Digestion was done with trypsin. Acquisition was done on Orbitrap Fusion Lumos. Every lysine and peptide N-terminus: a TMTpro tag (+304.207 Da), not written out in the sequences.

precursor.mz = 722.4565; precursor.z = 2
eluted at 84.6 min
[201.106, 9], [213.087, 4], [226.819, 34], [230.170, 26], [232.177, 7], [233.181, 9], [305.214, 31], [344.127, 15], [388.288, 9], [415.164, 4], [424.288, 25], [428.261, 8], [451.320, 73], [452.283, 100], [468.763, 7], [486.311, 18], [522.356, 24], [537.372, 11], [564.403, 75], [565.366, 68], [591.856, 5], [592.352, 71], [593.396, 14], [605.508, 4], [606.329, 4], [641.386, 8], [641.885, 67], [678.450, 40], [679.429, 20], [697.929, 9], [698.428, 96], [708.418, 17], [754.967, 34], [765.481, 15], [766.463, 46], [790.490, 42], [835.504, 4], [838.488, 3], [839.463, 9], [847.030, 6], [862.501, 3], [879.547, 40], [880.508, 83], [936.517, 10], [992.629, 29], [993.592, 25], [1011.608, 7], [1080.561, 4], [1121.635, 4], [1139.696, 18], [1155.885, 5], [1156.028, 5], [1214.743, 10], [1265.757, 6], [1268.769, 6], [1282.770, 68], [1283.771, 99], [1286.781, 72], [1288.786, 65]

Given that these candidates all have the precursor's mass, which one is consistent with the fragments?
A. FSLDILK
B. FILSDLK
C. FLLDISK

Option B, FILSDLK. Match counts for b and y ions: 6 for A, 12 for B and 8 for C.

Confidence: 0.99
Fragment assignments: 305.214: cleaved tag, 424.288: a1, 451.320: y1, 452.283: b1, 537.372: a2, 564.403: y2, 565.366: b2, 678.450: b3, 679.429: y3, 765.481: b4, 766.463: y4, 862.501: b5-H2O, 879.547: y5, 880.508: b5, 992.629: y6, 993.592: b6